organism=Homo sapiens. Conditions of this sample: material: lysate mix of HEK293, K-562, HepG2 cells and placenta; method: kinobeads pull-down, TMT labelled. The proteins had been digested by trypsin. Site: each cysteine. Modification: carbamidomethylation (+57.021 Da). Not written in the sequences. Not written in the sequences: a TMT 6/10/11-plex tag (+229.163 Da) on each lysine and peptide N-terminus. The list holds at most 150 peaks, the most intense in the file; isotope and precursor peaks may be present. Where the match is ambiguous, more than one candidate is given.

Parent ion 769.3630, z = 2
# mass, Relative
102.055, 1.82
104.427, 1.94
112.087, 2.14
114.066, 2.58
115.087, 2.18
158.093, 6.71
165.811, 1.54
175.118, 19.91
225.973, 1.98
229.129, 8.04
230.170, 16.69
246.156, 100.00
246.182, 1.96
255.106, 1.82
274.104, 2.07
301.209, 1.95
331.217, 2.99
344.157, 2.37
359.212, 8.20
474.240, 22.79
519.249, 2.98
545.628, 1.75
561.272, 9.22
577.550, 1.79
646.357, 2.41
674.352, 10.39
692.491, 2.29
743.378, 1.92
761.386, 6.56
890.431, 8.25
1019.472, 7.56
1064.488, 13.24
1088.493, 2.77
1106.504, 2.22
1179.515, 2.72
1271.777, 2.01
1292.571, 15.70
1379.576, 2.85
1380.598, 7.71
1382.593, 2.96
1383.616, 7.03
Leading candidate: EDSLSEESADAR
P(correct): 0.99
Formula: C58[13C]4H101N16[15N]O28; Error: +0.5 ppm; Explained intensity: 86%; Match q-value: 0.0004; From protein: Serine/threonine-protein kinase RIO2 (RIOK2, Q9BVS4); Position in protein: 378-389; Protein's organism: Homo sapiens; Residues whose order the peaks leave open: A9-D10
What each peak is:
- 102.055: immonium E
- 112.087: immonium R-NH3
- 158.093: y1-NH3
- 175.118: y1
- 229.129: y2-NH3
- 230.170: tag ion
- 246.156: y2
- 274.104: int. SAD
- 331.217: a1
- 344.157: y3-NH3
- 359.212: b1
- 474.240: b2
- 519.249: y5
- 561.272: b3
- 646.357: a4
- 674.352: b4
- 743.378: b5-H2O
- 761.386: b5
- 890.431: b6
- 1019.472: b7
- 1064.488: y10
- 1088.493: b8-H2O
- 1106.504: b8
- 1179.515: y11
- 1292.571: b10